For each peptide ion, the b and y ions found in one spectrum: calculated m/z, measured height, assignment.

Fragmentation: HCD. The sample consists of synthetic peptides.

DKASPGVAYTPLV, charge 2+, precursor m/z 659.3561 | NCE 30
118.09 6 y1+
231.17 10 y2+
244.13 4 b2+
315.17 7 b3+
328.22 100 y3+
363.69 4 b8++
402.20 13 b4+
429.27 16 y4+
445.22 3 b9++
495.75 12 b10++
499.25 2 b5+
544.27 10 b11++
556.27 2 b6+
600.82 2 b12++
655.34 23 b7+
663.37 2 y6+
726.38 17 b8+
889.44 11 b9+
916.51 8 y9+
990.49 44 b10+
1003.55 1 y10+
1200.63 6 b12+

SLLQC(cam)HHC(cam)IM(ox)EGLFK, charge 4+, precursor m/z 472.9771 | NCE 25
147.11 5 y1+
201.12 12 b2+
294.18 6 y2+
464.29 4 y4+
518.73 2 b8++
525.90 2 y12+++
563.60 100 y13+++
575.77 2 y9++
593.33 5 y5+
601.29 13 y14+++
648.79 3 b10++
724.32 15 y11++
740.36 4 y6+
741.82 7 b12++
788.35 2 y12++

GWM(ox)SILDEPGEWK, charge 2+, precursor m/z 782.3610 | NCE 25
147.11 5 y1+
244.11 11 b2+
333.19 15 y2+
391.14 22 b3+
462.23 1 y3+
478.18 12 b4+
519.26 2 y4+
591.26 12 b5+
616.31 39 y5+
660.81 21 y11++
704.34 7 b6+
745.35 19 y6+
753.85 2 y12++
819.37 3 b7+
860.38 41 y7+
948.41 6 b8+
973.46 100 y8+
1086.55 13 y9+
1173.58 38 y10+
1231.53 3 b11+
1320.61 7 y11+
1417.61 1 b12+

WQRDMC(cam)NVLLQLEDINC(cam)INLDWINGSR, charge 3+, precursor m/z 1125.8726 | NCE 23
175.12 18 y1+
262.15 11 y2+
315.15 6 b2+
319.17 50 y3+
433.22 94 y4+
471.25 10 b3+
545.73 31 b8++
546.30 53 y5+
586.27 6 b4+
602.27 46 b9++
658.82 30 b10++
717.31 8 b5+
722.84 72 b11++
731.35 13 y12++
732.38 52 y6+
779.39 41 b12++
787.89 8 y13++
843.91 22 b13++
845.40 9 y14++
847.41 78 y7+
877.34 7 b6+
901.42 63 b14++
957.96 31 b15++
960.49 32 y8+
966.47 12 y16++
991.39 12 b7+
1014.99 30 b16++
1030.50 15 y17++
1074.53 100 y9+
1090.46 58 b8+
1095.00 32 b17++
1151.54 14 b18++
1187.62 43 y10+
1203.54 56 b9+
1208.56 12 b19++
1265.11 21 b20++
1316.62 48 b10+
1322.62 17 b21++
1347.65 37 y11+
1415.66 9 b22++
1444.68 39 b11+
1461.69 57 y12+
1557.73 14 b25++
1557.77 14 b12+
1574.77 8 y13+
1689.80 19 y14+
1818.84 8 y15+

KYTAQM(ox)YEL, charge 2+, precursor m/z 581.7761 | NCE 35
132.10 78 y1+
261.14 8 y2+
292.17 17 b2+
296.66 45 b5++
370.18 65 b6++
393.21 18 b3+
464.25 27 b4+
592.31 98 b5+
739.34 100 b6+
902.41 44 b7+
1031.45 21 b8+